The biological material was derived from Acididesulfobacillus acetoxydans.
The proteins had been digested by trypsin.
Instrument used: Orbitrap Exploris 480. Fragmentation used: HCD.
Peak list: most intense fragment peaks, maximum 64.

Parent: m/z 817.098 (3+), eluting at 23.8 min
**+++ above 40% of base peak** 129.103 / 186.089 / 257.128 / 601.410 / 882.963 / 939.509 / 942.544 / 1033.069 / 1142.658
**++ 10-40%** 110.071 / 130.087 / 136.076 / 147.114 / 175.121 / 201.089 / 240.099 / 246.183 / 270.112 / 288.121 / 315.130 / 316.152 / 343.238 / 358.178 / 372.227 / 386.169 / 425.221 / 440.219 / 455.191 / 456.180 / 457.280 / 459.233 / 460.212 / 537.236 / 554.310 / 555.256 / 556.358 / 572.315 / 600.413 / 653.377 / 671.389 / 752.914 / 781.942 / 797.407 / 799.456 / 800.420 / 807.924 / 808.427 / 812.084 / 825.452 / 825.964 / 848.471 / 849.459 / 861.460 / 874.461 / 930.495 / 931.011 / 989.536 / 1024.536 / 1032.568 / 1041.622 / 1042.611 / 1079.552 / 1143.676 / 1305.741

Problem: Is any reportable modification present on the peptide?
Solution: Yes - deamidation on N8.

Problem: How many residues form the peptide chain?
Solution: Number of residues: 24.

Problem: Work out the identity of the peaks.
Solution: 129.10 = y1-H2O | 130.09 = y1-NH3 | 136.08 = imm(Y) | 147.11 = y1 | 186.09 = b2 | 201.09 = internal AE | 240.10 = b3-NH3 | 246.18 = y2 | 257.13 = b3 | 270.11 = internal AES-H2O | 288.12 = internal AES | 315.13 = internal NAE | 316.15 = internal ESV | 343.24 = y3 | 386.17 = b4 | 455.19 = b5-H2O | 456.18 = b5-NH3 | 457.28 = y4 | 556.36 = y5 | 653.38 = y12 2+ | 781.94 = y15 2+ | 825.45 = y16 2+ | 874.46 = y17-NH3 2+ | 882.96 = y17 2+ | 930.50 = y18-H2O 2+ | 931.01 = y18-NH3 2+ | 939.51 = y18 2+ | 942.54 = y9 | 1032.57 = y20 2+ | 1033.07 = y20 2+ isotope | 1041.62 = y10 | 1142.66 = y11 | 1305.74 = y12

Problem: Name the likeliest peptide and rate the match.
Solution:
#1 ANAESVIN(deam)SSGLYTVSNGKVNPVK, very strong, 99%

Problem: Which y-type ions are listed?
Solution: y1, y2, y3, y4, y5, y9, y10, y11, y12, y15, y16, y17, y18 and y20.